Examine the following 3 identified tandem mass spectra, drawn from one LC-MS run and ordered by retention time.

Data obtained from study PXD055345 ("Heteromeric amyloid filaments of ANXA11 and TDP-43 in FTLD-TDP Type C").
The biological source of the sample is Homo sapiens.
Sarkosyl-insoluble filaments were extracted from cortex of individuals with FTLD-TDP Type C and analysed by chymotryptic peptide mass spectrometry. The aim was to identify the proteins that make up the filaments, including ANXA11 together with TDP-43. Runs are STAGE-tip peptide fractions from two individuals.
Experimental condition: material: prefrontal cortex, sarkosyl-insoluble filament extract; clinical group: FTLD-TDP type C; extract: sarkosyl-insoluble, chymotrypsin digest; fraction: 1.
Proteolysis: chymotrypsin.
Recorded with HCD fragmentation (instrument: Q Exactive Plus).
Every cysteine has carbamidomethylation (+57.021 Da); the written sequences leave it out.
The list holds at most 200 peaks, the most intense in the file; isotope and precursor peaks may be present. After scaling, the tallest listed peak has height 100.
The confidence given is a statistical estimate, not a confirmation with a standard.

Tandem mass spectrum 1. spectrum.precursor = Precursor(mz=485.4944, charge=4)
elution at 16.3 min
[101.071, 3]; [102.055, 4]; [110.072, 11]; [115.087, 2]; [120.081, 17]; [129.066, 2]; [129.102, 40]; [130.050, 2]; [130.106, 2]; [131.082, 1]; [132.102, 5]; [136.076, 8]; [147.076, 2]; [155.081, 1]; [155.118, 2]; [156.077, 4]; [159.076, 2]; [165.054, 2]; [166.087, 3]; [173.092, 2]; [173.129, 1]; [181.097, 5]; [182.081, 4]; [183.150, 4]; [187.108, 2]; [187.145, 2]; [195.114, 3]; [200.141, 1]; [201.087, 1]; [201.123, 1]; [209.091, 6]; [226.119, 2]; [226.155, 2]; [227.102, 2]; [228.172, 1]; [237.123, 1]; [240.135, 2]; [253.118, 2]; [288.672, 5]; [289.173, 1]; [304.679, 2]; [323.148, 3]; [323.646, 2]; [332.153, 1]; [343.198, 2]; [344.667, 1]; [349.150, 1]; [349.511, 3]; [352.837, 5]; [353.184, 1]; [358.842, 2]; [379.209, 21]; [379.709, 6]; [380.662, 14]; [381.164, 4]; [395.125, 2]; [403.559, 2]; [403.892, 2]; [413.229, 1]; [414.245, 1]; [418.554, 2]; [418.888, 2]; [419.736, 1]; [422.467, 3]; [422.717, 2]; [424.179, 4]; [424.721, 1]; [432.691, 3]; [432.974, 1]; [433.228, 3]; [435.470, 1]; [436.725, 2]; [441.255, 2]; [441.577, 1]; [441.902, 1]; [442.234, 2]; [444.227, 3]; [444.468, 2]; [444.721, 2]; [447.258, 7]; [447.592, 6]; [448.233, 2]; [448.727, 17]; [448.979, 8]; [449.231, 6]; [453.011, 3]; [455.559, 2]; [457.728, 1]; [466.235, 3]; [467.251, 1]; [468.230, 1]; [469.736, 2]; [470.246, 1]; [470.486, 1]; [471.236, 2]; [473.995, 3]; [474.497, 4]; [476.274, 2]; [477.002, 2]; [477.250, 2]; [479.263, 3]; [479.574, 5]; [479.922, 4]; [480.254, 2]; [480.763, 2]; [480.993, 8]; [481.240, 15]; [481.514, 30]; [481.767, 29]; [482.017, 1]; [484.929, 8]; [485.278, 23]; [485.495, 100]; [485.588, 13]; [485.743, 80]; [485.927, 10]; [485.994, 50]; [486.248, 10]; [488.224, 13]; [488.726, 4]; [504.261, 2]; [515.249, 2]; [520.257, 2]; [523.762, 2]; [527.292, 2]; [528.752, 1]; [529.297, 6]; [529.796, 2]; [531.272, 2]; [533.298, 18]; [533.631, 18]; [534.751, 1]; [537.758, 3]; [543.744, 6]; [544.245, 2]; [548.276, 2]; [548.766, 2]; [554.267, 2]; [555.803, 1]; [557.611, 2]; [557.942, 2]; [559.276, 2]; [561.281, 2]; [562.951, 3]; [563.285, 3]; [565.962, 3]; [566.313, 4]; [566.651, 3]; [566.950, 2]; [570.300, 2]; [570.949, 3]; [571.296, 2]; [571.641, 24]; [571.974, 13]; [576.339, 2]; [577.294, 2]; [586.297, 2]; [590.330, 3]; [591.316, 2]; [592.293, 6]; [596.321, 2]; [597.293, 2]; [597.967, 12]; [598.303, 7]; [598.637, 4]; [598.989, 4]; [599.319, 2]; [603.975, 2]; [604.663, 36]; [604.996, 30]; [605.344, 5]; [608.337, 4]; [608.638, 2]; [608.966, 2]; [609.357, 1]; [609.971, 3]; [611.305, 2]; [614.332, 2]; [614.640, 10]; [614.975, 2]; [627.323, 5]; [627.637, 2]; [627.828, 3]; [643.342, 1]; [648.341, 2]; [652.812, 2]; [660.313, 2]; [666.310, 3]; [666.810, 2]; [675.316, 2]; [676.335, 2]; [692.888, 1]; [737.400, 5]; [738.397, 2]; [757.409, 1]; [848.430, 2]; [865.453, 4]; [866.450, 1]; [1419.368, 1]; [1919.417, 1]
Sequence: RCRGDDSKVQEARKSF
Assignment confidence: 0.99
Monoisotopic mass: 1937.9490 Da | Precursor error: -0.3 ppm | Share of listed intensity explained: 35% | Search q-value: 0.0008 | Order not shown by the fragments: R1-C2, G4-D5
Fragment annotation: parent++++ 485.495, parent++++ M+1 485.743, parent++++ M+2 485.994, immonium F 120.081, parent-NH3++++ 481.240, b6++ 380.662, b8++ 488.224, parent++++ M+3 486.248, parent-H2O++++ 480.993, y6 737.400, y7 865.453, b6++ M+1 381.164, b8++ M+1 488.726, b7++ 424.179, immonium E 102.055, b14+++ M+1 563.285, b11++ 666.310, b5++ 323.148, y1 166.087, b14+++ 562.951, y7++ 433.228, y10++ 590.330, immonium Q 101.071, b9++ 537.758, y7-NH3 848.430, y5++ 304.679, b11++ M+1 666.810, b13+++ 520.257, y5-NH3 591.316, y6 M+1 738.397, b9+++ 358.842, b2++ 159.076, b5++ M+1 323.646, y2 253.118, b9-H2O++ 528.752, y7-NH3++ 424.721, y7 M+1 866.450, b3++ 237.123, b12+++ 468.230

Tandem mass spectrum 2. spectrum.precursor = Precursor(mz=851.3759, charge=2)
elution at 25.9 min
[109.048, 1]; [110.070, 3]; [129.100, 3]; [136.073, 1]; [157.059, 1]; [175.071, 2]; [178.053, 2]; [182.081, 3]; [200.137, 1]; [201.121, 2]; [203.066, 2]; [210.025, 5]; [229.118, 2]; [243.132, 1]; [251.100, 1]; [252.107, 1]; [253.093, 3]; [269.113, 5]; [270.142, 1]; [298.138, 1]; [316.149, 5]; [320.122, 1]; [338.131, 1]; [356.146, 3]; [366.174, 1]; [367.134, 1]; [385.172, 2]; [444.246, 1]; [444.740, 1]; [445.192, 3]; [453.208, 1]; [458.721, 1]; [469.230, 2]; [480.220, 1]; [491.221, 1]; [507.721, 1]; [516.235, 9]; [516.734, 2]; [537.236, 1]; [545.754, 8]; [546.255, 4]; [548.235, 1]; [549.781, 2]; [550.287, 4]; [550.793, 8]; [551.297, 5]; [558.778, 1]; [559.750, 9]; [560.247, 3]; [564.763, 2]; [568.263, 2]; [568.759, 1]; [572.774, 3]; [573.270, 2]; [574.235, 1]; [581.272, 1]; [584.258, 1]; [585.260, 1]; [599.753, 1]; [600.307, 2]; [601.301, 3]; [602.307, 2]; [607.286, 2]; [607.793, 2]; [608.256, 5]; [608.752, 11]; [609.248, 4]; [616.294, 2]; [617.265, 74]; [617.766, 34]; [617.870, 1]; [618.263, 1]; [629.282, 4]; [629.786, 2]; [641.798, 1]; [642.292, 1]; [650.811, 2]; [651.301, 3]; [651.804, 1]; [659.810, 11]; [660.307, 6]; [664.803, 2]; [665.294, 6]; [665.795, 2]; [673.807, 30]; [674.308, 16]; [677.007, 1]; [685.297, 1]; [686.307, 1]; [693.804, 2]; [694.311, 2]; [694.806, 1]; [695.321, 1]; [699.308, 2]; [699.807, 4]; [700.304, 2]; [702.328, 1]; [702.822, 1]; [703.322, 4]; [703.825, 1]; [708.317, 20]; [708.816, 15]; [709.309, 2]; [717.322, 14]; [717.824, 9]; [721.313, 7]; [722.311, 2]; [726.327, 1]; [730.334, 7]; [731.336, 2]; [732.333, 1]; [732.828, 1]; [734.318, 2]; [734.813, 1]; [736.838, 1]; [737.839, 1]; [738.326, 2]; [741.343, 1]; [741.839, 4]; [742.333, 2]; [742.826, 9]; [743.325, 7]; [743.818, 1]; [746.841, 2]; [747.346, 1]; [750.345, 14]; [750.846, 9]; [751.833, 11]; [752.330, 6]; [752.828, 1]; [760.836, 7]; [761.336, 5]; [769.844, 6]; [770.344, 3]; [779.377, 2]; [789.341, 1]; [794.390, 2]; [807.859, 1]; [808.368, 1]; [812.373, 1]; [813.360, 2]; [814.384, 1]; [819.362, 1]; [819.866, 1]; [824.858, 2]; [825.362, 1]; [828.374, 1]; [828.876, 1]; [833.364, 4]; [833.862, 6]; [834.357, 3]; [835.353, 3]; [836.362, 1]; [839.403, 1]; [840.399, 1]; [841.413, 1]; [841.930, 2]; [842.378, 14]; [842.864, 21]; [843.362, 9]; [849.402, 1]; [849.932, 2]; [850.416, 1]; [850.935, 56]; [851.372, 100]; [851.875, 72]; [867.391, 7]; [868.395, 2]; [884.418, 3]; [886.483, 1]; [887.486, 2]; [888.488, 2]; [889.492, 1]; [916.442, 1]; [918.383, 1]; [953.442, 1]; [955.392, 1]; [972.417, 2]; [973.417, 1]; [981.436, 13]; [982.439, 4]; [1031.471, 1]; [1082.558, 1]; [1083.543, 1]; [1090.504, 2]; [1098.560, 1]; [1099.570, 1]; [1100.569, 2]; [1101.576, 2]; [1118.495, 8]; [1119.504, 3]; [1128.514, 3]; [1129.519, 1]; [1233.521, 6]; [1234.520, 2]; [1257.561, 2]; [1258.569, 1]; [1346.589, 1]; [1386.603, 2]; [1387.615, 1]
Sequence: SDIEERHNHDLSSY
Assignment confidence: 0.99
Monoisotopic mass: 1700.7390 Da | Precursor error: -1.1 ppm | Share of listed intensity explained: 68% | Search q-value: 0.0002 | Order not shown by the fragments: none
Fragment annotation: parent++ 851.372, b10++ 617.265, parent++ M+1 851.875, b10++ M+1 617.766, b11++ 673.807, parent-NH3++ 842.864, b12-H2O++ 708.317, b11++ M+1 674.308, b12-H2O++ M+1 708.816, y12++ 750.345, b12++ 717.322, b8 981.436, b10-NH3++ 608.752, b13-H2O++ 751.833, parent-NH3++ M+1 843.362, b9++ 559.750, b12++ M+1 717.824, y12++ M+1 750.846, b9 1118.495, b13++ 760.836, y6 721.313, b7 867.391, b6 730.334, b13-H2O++ M+1 752.330, b11-NH3++ 665.294, b10 1233.521, y2 269.113, b13++ M+1 761.336, b3 316.149, b10-H2O++ 608.256, b10-NH3++ M+1 609.248, b8 M+1 982.439, y12-NH3++ 741.839, y10++ 629.282, y1 182.081, immonium H 110.070, b9++ M+1 560.247, y9 1128.514, HD internal 253.093, y3 356.146, b4 445.192, b9 M+1 1119.504, b10 M+1 1234.520, b11-H2O++ 664.803, b11-NH3++ M+1 665.795, y11++ 693.804, y8 972.417, y11 1386.603, y10 1257.561, y10++ M+1 629.786, DI internal 229.118, y11++ M+1 694.311, a2 175.071, b7 M+1 868.395, b6 M+1 731.336, y6 M+1 722.311, y9++ 564.763, a9 1090.504, y4 469.230, b2 203.066, HDL internal 366.174, NHD internal 367.134, b13-H2O++ M+2 752.828, a7 M+1 840.399, a7 839.403, HN internal 252.107, a8 953.442, y2-H2O 251.100, b5 574.235, b8++ 491.221, y10 M+1 1258.569, y12-H2O++ 741.343, immonium Y 136.073, y13++ M+1 808.368, NHDL internal 480.220, y11-NH3++ 685.297, y5 584.258, y9 M+1 1129.519, y11 M+1 1387.615, IE internal 243.132, b3-H2O 298.138, b6 M+2 732.333, HDLS internal 453.208, y8 M+1 973.417, y3-H2O 338.131, b10++ M+2 618.263, y13++ 807.859, y8-NH3 955.392

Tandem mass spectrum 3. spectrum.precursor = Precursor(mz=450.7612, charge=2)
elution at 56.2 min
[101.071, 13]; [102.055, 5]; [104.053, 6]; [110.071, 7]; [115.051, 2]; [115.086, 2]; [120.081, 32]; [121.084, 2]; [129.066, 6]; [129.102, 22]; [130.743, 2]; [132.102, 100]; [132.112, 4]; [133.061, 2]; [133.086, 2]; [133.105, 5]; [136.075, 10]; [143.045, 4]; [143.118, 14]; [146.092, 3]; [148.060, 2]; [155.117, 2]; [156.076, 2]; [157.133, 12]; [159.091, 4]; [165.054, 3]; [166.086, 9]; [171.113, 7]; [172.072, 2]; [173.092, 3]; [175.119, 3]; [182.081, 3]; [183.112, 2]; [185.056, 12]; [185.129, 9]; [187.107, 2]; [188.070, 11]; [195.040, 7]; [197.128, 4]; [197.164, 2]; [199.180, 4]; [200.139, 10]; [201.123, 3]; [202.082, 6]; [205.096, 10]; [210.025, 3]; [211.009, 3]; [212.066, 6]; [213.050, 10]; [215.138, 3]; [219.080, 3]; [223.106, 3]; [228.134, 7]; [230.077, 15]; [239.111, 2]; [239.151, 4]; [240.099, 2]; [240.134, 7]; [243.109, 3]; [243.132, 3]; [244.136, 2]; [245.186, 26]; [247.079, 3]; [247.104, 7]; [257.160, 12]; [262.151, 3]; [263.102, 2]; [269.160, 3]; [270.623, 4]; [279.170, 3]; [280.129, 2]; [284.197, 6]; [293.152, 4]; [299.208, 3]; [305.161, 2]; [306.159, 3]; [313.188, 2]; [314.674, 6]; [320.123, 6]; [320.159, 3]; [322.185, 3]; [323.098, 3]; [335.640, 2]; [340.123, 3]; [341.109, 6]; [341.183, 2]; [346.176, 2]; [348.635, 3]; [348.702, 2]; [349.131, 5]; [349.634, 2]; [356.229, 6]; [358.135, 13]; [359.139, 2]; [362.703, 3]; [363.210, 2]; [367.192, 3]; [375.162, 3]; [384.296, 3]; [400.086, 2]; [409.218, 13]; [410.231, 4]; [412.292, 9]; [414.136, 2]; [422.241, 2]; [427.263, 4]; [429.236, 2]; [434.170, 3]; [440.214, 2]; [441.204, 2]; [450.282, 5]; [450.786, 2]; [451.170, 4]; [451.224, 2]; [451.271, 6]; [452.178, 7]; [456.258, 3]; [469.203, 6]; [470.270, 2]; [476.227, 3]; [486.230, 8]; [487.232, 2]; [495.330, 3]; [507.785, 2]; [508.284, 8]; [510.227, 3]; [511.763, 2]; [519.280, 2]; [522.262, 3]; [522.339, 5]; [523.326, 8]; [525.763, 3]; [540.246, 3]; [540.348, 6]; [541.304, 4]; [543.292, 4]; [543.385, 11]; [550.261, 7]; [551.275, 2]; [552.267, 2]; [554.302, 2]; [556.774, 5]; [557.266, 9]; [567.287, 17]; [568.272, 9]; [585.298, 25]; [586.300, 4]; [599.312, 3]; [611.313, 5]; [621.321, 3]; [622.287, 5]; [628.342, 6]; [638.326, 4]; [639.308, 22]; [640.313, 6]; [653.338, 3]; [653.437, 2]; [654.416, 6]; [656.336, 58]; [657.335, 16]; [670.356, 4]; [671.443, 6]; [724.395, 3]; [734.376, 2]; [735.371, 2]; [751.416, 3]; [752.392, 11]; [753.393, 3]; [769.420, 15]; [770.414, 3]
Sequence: DNQKVALL
Assignment confidence: 0.99
Monoisotopic mass: 899.5076 Da | Precursor error: +0.2 ppm | Share of listed intensity explained: 50% | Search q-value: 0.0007 | Order not shown by the fragments: D1-N2
Fragment annotation: y1 132.102, b6 656.336, y2 245.186, b5 585.298, b6-NH3 639.308, b5-H2O 567.287, b6 M+1 657.335, b2 230.077, b7 769.420, VA-CO internal 143.118, immonium Q 101.071, b3 358.135, AL-CO internal 157.133, QK internal 257.160, y5 543.385, b7-NH3 752.392, b2-NH3 213.050, AL internal 185.129, KVAL internal 412.292, b5-NH3 568.272, b4 486.230, VA internal 171.113, b6-NH3 M+1 640.313, b3-NH3 341.109, b2-H2O 212.066, b4-NH3 469.203, y6 671.443, VAL internal 284.197, QKV internal 356.229, y6-NH3 654.416, a2 202.082, a6 628.342, b5 M+1 586.300, b5++ 293.152, b6-H2O 638.326, QKVA internal 427.263, b7-NH3 M+1 753.393, NQ internal 243.109, b3-H2O 340.123, KVA internal 299.208, b6-NH3++ 320.159, b3 M+1 359.139, NQKV internal 470.270, b4 M+1 487.232